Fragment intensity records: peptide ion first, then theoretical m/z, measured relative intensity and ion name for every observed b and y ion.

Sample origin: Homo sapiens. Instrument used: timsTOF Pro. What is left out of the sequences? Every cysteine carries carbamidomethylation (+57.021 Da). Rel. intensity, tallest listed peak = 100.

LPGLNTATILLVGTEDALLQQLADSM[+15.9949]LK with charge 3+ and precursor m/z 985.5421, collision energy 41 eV
381.250 | 76 b4
407.232 | 98 y3
461.239 | 64 y8^2
494.264 | 60 y4
495.293 | 49 b5
525.268 | 30 y9^2
581.810 | 51 y10^2
596.340 | 40 b6
609.291 | 100 y5
667.377 | 24 b7
673.871 | 31 y12^2
680.328 | 92 y6
768.425 | 28 b8
793.412 | 36 y7
795.906 | 43 y14^2
881.509 | 69 b9
921.471 | 68 y8
924.475 | 20 y17^2
981.017 | 30 y18^2
994.593 | 56 b10
1049.530 | 75 y9
1107.677 | 61 b11
1162.614 | 26 y10
1206.746 | 28 b12
1263.767 | 34 b13
1364.815 | 22 b14
1461.762 | 40 y13

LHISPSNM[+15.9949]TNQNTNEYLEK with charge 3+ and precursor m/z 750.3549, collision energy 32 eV
251.150 | 49 b2
276.155 | 54 y2
364.234 | 92 b3
389.239 | 39 y3
448.718 | 66 b8^2
448.722 | 64 y7^2
451.266 | 41 b4
499.242 | 41 b9^2
552.303 | 23 y4
556.264 | 56 b10^2
569.772 | 65 y9^2
620.293 | 42 b11^2
635.351 | 62 b6
677.314 | 54 b12^2
677.318 | 41 y11^2
681.345 | 24 y5
727.838 | 63 b13^2
749.394 | 100 b7
750.835 | 55 y12^2
795.388 | 64 y6
849.381 | 33 b15^2
896.429 | 46 b8
896.436 | 37 y7
899.899 | 31 y15^2
943.415 | 35 y16^2
997.477 | 35 b9
1010.479 | 48 y8
1111.520 | 12 b10
1138.537 | 52 y9
1252.580 | 24 y10
1353.622 | 31 b12
1353.628 | 22 y11

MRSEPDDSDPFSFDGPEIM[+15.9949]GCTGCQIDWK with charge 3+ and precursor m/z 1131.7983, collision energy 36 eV
448.219 | 47 y3
504.223 | 100 b4
831.330 | 63 b7
842.333 | 69 b15^2
849.392 | 33 y6
855.868 | 43 y14^2
884.379 | 63 y15^2
1007.461 | 35 y8
1033.389 | 40 b9
1113.951 | 80 b20^2
1132.476 | 37 y19^2
1193.967 | 7 b21^2

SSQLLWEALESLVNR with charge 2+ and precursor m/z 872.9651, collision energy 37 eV
289.162 | 100 y2
303.130 | 69 b3
388.230 | 38 y3
416.214 | 59 b4
501.314 | 47 y4
529.298 | 99 b5
588.346 | 49 y5
715.377 | 54 b6
717.389 | 83 y6
830.473 | 39 y7
844.420 | 46 b7
901.510 | 53 y8
915.457 | 74 b8
1028.541 | 53 b9
1030.553 | 62 y9
1157.584 | 39 b10
1216.632 | 26 y10
1329.716 | 51 y11

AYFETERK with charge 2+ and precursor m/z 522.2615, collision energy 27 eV
235.108 | 64 b2
303.214 | 55 y2
533.304 | 28 y4
662.347 | 26 y5
809.415 | 100 y6
972.479 | 31 y7

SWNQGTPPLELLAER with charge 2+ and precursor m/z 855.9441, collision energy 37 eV
388.162 | 63 b3
573.242 | 100 b5
674.289 | 65 b6
940.546 | 72 y8
981.479 | 43 b9
1037.599 | 55 y9
1110.521 | 61 b10

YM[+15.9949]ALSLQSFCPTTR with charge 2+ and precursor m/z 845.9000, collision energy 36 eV
382.143 | 77 b3
474.267 | 43 y4
495.227 | 77 b4
582.259 | 66 b5
634.298 | 66 y5
781.366 | 94 y6
823.402 | 80 b7
868.398 | 88 y7
910.434 | 57 b8
996.457 | 56 y8
1057.502 | 100 b9
1109.541 | 89 y9
1196.573 | 52 y10

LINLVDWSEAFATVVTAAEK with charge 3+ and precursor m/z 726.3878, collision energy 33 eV
341.218 | 46 b3
454.302 | 100 b4
519.277 | 60 y5
618.346 | 81 y6
668.398 | 49 b6
818.462 | 15 y8
854.477 | 46 b7
889.499 | 53 y9
1107.604 | 45 y11
1236.647 | 49 y12

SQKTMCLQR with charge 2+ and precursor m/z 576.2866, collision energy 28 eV
576.281 | 100 b5
576.292 | 56 y4
707.333 | 9 y5
849.396 | 12 b7
936.475 | 13 y7
977.454 | 13 b8

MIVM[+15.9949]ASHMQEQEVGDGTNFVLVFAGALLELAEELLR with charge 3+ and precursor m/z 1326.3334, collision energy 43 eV
288.203 | 65 y2
401.287 | 100 y3
530.330 | 70 y4
659.372 | 21 y5
716.307 | 39 b12^2
730.409 | 26 y6
772.938 | 68 y14^2
843.493 | 46 y7
972.536 | 22 y8
987.921 | 58 b18^2
1061.456 | 50 b19^2
1085.620 | 14 y9
1110.990 | 38 b20^2
1167.532 | 41 b21^2
1198.704 | 25 y10
1217.066 | 54 b22^2
1269.741 | 32 y11
1290.600 | 26 b23^2
1302.564 | 14 b11
1326.119 | 39 b24^2
1326.763 | 69 y12
1354.630 | 38 b25^2
1397.800 | 38 y13
1503.232 | 37 b28^2
1544.868 | 30 y14